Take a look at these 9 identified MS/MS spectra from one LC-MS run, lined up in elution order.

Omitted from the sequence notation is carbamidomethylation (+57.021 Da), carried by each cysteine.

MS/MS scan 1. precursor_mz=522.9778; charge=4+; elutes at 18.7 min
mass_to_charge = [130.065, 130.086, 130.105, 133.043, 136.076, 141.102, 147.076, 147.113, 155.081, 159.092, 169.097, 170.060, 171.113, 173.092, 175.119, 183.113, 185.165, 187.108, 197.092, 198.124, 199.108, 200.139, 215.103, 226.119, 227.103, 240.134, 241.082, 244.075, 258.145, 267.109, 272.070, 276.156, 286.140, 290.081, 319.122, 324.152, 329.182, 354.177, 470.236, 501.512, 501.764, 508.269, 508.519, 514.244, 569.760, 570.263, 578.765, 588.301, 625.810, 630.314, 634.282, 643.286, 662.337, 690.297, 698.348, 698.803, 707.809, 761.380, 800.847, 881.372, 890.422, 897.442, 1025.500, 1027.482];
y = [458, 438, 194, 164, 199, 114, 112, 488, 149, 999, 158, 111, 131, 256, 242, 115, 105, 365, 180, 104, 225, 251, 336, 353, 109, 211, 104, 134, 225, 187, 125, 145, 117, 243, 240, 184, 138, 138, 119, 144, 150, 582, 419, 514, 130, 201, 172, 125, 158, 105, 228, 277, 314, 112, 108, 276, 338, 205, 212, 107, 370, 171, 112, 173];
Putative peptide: AKECWEQ[Deamidated]EHEEREAEK
ID confidence: 99%
Competing matches: n/a
Monoisotopic mass: 2087.8854 Da
Matched peaks: 159.092 Imm-W, 514.244 y(8)++, 147.113 y(1)+, 130.086 y(1)-NH3+, 890.422 y(7)+, 707.809 y(11)++, 643.286 y(10)++, 698.803 y(11)-H2O++, 200.139 b(2)+, 290.081 internal EC, 634.282 y(10)-H2O++, 258.145 y(2)-H2O+, 800.847 y(12)++, 761.380 y(6)+, 267.109 internal EH, 1027.482 y(8)+, 578.765 y(9)++, 133.043 Imm-C(cam), 276.156 y(2)+, 329.182 b(3)+, 569.760 y(9)-H2O++, 272.070 internal EC-H2O, 183.113 b(2)-NH3+

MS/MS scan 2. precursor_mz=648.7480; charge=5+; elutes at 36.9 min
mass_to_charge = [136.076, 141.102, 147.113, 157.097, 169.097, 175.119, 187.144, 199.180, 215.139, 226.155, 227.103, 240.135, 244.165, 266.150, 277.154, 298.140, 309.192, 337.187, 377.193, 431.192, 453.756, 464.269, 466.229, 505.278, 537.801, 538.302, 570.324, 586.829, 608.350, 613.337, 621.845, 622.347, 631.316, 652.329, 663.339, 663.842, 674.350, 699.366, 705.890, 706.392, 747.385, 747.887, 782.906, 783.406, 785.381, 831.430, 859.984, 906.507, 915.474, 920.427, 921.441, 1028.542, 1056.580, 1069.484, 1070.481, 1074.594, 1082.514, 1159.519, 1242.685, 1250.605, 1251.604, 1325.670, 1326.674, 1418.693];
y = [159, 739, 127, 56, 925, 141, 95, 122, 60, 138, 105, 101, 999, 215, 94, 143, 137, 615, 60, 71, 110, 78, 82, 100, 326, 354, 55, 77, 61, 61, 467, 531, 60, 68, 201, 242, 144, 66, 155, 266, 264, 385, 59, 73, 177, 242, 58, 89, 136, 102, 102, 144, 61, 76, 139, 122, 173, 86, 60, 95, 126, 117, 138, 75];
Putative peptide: [Acetyl]-KEAAKPAPAPAPAPAPAPAPAPEAPKEPAFDPK
ID confidence: 90%
Competing matches: n/a
Monoisotopic mass: 3238.7026 Da
Matched peaks: 244.165 y(2)+, 337.187 internal PAPA, 622.347 b(13)++ isotope, 621.845 b(13)++, 747.887 y(14)++ isotope, 538.302 b(11)++ isotope, 537.801 b(11)++, 706.392 b(15)++ isotope, 747.385 y(14)++, 831.430 y(16)++, 663.842 y(12)++ isotope, 266.150 internal PAP, 663.339 y(12)++, 785.381 y(7)-H2O+, 705.890 b(15)++, 1028.542 y(9)+, 674.350 y(6)+, 298.140 internal APE, 1326.674 y(12)+ isotope, 226.155 y(2)-H2O+, 915.474 y(18)++, 147.113 y(1)+, 1074.594 b(11)+, 1325.670 y(12)+, 453.756 b(9)++, 240.135 internal APA, 505.278 internal PAPAPA, 277.154 b(5)-NH3++, 906.507 b(9)+, 466.229 internal PAPEA, 783.406 y(15)++ isotope, 431.192 internal PAFD, 652.329 internal PEAPKE, 1056.580 b(11)-H2O+, 613.337 b(13)-NH3++, 1242.685 b(13)+, 782.906 y(15)++, 570.324 b(5)+

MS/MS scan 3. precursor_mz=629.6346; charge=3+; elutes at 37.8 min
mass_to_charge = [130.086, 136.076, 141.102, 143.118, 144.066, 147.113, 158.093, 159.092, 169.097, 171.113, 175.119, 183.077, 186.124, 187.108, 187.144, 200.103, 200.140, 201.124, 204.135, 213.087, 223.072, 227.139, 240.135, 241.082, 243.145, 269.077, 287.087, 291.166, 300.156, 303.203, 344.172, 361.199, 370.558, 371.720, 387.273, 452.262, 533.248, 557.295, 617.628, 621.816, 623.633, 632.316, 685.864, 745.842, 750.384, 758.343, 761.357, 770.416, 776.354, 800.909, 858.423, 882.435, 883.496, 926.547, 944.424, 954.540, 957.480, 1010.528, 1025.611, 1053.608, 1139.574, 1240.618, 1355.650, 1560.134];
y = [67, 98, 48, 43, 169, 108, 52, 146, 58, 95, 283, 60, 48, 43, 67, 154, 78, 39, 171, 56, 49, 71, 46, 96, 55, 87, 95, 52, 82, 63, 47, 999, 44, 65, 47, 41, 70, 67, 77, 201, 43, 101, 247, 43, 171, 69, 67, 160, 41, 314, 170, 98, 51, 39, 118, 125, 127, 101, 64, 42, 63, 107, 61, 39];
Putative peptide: [Acetyl]-EDTEKERPVEVGDWR
ID confidence: 99%
Competing matches: n/a
Monoisotopic mass: 1885.8806 Da
Matched peaks: 361.199 y(2)+, 800.909 y(13)++, 175.119 y(1)+, 685.864 y(11)++, 621.816 y(10)++, 750.384 y(12)++, 858.423 y(14)++, 144.066 a(1)+, 159.092 Imm-W, 957.480 y(8)+, 632.316 y(5)+, 287.087 b(2)+, 269.077 b(2)-H2O+, 533.248 y(4)+, 761.357 y(6)+, 557.295 y(9)++, 158.093 y(1)-NH3+, 344.172 y(2)-NH3+, 623.633 parent-H2O+++

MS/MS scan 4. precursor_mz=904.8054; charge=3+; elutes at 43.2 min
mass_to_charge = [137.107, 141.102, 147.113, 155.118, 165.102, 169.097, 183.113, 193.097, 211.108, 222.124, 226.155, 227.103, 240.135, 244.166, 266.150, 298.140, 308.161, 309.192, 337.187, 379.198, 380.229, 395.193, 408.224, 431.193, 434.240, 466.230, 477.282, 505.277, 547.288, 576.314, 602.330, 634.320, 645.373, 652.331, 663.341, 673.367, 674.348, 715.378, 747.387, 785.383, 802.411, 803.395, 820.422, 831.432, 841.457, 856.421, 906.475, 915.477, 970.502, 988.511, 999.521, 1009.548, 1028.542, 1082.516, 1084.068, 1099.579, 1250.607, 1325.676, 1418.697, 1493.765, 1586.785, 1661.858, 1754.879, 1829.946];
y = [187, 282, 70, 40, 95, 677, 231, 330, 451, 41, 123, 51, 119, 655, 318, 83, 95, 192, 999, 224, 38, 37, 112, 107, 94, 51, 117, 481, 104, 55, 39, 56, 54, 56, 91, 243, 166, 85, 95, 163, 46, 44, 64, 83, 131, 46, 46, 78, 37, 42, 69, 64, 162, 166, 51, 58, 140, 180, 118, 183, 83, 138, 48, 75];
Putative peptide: [Acetyl]-PAPAPAPAPAPAPAPAPEAPKEPAFDPK
ID confidence: 99%
Competing matches: n/a
Monoisotopic mass: 2711.3959 Da
Matched peaks: 337.187 internal APAP, 169.097 internal AP, 244.166 y(2)+, 505.277 internal PAPAPA, 211.108 b(2)+, 193.097 b(2)-H2O+, 266.150 internal PAP, 141.102 internal AP-CO, 183.113 a(2)+, 379.198 b(4)+, 1493.765 y(14)+, 1325.676 y(12)+, 674.348 y(6)+, 785.383 y(7)-H2O+, 1028.542 y(9)+, 1661.858 y(16)+, 226.155 y(2)-H2O+, 240.135 internal APA, 431.193 internal PAFD, 547.288 b(6)+, 308.161 b(3)+, 747.387 y(14)++, 434.240 internal PAPAP, 663.341 y(12)++, 715.378 b(8)+, 831.432 y(16)++, 298.140 internal APE, 915.477 y(18)++, 1829.946 y(18)+, 147.113 y(1)+, 999.521 y(20)++, 1099.579 y(10)+, 652.331 internal PEAPKE, 466.230 internal PAPEA, 227.103 internal PE, 906.475 y(18)-H2O++, 803.395 y(7)+, 395.193 internal PAPE

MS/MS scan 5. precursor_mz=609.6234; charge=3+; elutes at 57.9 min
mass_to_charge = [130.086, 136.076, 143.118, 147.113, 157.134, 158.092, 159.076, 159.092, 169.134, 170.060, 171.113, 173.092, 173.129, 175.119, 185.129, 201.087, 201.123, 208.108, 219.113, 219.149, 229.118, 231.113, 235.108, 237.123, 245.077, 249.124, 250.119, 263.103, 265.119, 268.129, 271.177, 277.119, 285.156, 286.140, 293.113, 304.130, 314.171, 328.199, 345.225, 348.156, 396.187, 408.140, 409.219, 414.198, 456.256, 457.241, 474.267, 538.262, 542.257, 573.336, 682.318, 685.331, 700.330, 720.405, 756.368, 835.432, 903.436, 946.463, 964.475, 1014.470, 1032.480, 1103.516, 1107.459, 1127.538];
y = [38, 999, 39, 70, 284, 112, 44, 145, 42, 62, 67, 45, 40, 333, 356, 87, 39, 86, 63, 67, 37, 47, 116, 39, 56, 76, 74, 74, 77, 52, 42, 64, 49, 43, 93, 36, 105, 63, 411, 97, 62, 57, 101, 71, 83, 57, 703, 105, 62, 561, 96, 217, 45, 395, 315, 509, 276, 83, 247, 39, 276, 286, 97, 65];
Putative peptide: [Acetyl]-NKEQGTYEDFVEGLR
ID confidence: 99%
Competing matches: n/a
Monoisotopic mass: 1825.8483 Da
Matched peaks: 136.076 Imm-Y, 474.267 y(4)+, 573.336 y(5)+, 835.432 y(7)+, 345.225 y(3)+, 720.405 y(6)+, 175.119 y(1)+, 964.475 y(8)+, 235.108 internal DF-CO, 158.092 y(1)-NH3+, 1107.459 b(9)+, 682.318 b(6)-H2O+, 293.113 internal YE, 456.256 y(4)-H2O+, 946.463 y(8)-H2O+, 265.119 internal TY, 263.103 internal DF, 414.198 b(3)+, 171.113 internal GL, 1127.538 y(9)+, 328.199 y(3)-NH3+, 542.257 b(4)+, 396.187 b(3)-H2O+, 408.140 internal YED, 457.241 y(4)-NH3+, 245.077 internal ED, 268.129 b(2)-NH3+, 285.156 b(2)+, 700.330 b(6)+, 159.076 internal GT, 286.140 internal VEG, 271.177 y(2)-NH3+, 143.118 internal GL-CO, 237.123 internal TY-CO, 201.123 internal VE-CO, 229.118 internal VE

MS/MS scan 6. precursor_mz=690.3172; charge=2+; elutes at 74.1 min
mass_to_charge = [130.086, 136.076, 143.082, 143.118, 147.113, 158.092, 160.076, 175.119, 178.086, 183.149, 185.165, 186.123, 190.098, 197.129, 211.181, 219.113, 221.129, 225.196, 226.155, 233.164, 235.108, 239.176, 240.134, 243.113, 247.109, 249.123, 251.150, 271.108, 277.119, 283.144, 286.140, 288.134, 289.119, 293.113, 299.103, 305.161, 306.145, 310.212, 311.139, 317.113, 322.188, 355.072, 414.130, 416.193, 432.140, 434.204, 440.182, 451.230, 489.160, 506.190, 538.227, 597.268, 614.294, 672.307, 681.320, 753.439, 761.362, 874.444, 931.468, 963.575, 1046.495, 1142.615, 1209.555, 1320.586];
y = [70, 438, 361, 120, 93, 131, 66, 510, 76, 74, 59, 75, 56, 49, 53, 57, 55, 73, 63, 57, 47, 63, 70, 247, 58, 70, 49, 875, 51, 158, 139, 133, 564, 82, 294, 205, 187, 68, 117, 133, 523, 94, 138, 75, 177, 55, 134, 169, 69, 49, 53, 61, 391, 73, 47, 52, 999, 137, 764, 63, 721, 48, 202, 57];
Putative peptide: [Acetyl]-QYDGIFYEFR
ID confidence: 99%
Competing matches: n/a
Monoisotopic mass: 1378.6194 Da
Matched peaks: 761.362 y(5)+, 931.468 y(7)+, 1046.495 y(8)+, 322.188 y(2)+, 175.119 y(1)+, 136.076 Imm-Y, 614.294 y(4)+, 143.082 a(1)+, 305.161 y(2)-NH3+, 1209.555 y(9)+, 306.145 a(2)+, 432.140 b(3)-NH3+, 451.230 y(3)+, 283.144 internal FY-CO, 286.140 internal DGI, 874.444 y(6)+, 440.182 internal FYE, 317.113 b(2)-NH3+, 158.092 y(1)-NH3+, 311.139 internal FY, 293.113 internal YE, 249.123 internal EF-CO, 489.160 b(4)-NH3+, 597.268 y(4)-NH3+, 434.204 y(3)-NH3+, 277.119 internal EF, 506.190 b(4)+

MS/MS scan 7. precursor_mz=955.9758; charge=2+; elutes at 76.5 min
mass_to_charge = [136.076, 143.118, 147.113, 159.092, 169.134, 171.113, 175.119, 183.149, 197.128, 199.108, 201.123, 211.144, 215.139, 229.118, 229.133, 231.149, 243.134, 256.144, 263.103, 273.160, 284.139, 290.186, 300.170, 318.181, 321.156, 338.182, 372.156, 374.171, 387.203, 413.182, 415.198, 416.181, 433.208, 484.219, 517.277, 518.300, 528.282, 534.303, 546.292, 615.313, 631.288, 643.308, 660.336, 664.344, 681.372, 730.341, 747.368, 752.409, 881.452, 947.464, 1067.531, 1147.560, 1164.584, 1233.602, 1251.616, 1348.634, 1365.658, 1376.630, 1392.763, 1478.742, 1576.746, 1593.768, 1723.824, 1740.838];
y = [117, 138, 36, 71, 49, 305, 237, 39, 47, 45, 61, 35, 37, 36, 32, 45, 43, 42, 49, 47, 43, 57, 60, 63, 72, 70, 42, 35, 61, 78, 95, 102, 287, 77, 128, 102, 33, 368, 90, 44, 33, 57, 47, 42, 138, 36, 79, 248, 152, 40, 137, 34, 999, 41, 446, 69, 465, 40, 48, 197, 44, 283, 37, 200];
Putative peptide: [Acetyl]-KFDLNSPWEAFPVYR
ID confidence: 99%
Competing matches: n/a
Monoisotopic mass: 1909.9363 Da
Matched peaks: 1164.584 y(9)+, 1365.658 y(11)+, 1251.616 y(10)+, 534.303 y(4)+, 171.113 b(1)+, 433.208 b(3)+, 1593.768 y(13)+, 752.409 y(6)+, 175.119 y(1)+, 1740.838 y(14)+, 1478.742 y(12)+, 881.452 y(7)+, 143.118 a(1)+, 681.372 y(5)+, 1067.531 y(8)+, 517.277 y(4)-NH3+, 136.076 Imm-Y, 518.300 a(4)+, 416.181 b(3)-NH3+, 415.198 b(3)-H2O+, 546.292 b(4)+, 747.368 b(6)+, 413.182 internal PWE, 484.219 internal PWEA, 321.156 y(2)-NH3+, 159.092 Imm-W, 338.182 y(2)+, 1348.634 y(11)-NH3+, 318.181 b(2)+, 201.123 internal DL-CO, 300.170 b(2)-H2O+, 290.186 a(2)+, 643.308 b(5)-NH3+, 169.134 internal PV-CO, 263.103 internal FD, 660.336 b(5)+, 197.128 internal PV, 1576.746 y(13)-NH3+, 284.139 internal PW, 664.344 y(5)-NH3+, 256.144 internal PW-CO, 1233.602 y(10)-H2O+, 947.464 parent-NH3++, 1723.824 y(14)-NH3+, 229.118 internal DL, 730.341 b(6)-NH3+, 1147.560 y(9)-NH3+, 631.288 internal PWEAF, 528.282 b(4)-H2O+

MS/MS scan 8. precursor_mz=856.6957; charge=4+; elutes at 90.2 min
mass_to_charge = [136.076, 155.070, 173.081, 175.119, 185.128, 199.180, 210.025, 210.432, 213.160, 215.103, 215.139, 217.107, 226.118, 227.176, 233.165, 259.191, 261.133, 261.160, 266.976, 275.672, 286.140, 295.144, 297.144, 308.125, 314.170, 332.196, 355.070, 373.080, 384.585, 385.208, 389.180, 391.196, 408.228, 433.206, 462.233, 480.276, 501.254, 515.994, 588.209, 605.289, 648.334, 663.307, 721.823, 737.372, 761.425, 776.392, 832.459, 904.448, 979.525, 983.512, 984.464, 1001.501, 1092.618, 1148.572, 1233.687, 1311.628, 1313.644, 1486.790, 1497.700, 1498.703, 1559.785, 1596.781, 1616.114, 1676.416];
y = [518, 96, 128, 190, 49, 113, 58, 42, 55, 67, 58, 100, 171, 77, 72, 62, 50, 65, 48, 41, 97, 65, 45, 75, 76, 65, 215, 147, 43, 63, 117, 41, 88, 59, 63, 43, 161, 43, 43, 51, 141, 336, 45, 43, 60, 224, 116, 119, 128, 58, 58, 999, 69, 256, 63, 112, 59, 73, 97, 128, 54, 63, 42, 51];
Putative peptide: YGSAIGVLAFLASAFFLVVDAYFPQISNATDR
ID confidence: 99%
Competing matches: n/a
Monoisotopic mass: 3422.7551 Da
Matched peaks: 1001.501 y(9)+, 136.076 Imm-Y, 663.307 y(6)+, 1148.572 y(10)+, 776.392 y(7)+, 175.119 y(1)+, 226.118 internal PQ, 501.254 y(9)++, 648.334 b(7)+, 979.525 b(10)+, 1498.703 y(13)+ isotope, 904.448 y(8)+, 832.459 b(9)+, 1311.628 y(11)+, 286.140 internal VDA, 1497.700 y(13)+, 408.228 internal FFL, 314.170 internal VVD, 308.125 b(3)+, 233.165 internal FL-CO, 1092.618 b(11)+, 215.103 internal VD, 261.160 internal FL, 332.196 internal LAF, 295.144 internal FF, 385.208 internal VVDA, 462.233 y(4)+, 1596.781 y(14)+, 761.425 b(8)+, 984.464 y(9)-NH3+, 213.160 internal VL, 185.128 internal AI, 391.196 y(3)+

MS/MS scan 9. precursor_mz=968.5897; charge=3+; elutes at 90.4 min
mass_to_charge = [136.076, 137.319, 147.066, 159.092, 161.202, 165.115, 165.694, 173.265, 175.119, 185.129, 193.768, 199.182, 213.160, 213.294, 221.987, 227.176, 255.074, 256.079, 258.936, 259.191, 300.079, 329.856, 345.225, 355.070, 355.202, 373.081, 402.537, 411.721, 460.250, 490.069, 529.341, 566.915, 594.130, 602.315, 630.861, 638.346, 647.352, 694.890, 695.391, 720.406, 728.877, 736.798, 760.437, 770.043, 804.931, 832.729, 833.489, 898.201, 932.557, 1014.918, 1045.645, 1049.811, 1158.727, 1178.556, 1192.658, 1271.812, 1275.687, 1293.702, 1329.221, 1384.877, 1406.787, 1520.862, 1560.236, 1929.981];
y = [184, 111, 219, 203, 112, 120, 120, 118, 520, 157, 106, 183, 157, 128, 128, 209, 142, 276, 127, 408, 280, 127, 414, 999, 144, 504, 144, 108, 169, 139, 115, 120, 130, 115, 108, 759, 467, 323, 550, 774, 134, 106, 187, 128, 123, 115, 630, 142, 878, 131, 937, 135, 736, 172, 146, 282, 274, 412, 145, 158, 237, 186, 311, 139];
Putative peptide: IATFWNKAFLTIIILLIVLFLDAVR
ID confidence: 99%
Competing matches: n/a
Monoisotopic mass: 2902.7452 Da
Matched peaks: 1045.645 y(9)+, 932.557 y(8)+, 720.406 y(6)+, 638.346 b(11)-H2O++, 1158.727 y(10)+, 833.489 y(7)+, 175.119 y(1)+, 647.352 b(11)++, 345.225 y(3)+, 1293.702 b(11)+, 694.890 b(12)-H2O++, 1271.812 y(11)+, 1275.687 b(11)-H2O+, 1406.787 b(12)+, 227.176 internal II, 159.092 Imm-W, 760.437 b(13)++, 199.182 internal II-CO, 460.250 y(4)+, 185.129 b(2)+, 213.160 internal IV, 1192.658 b(10)+

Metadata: Sampled organism(s): Homo sapiens. Conditions of this sample: clinical group: histologically normal; time: fetal; material: heart; extract: SDS-PAGE gel protein fractionation; method: gel fractionation, LTQ Orbitrap Velos; fraction: 20. Digestion of the proteins employed trypsin. Fragmentation method: HCD.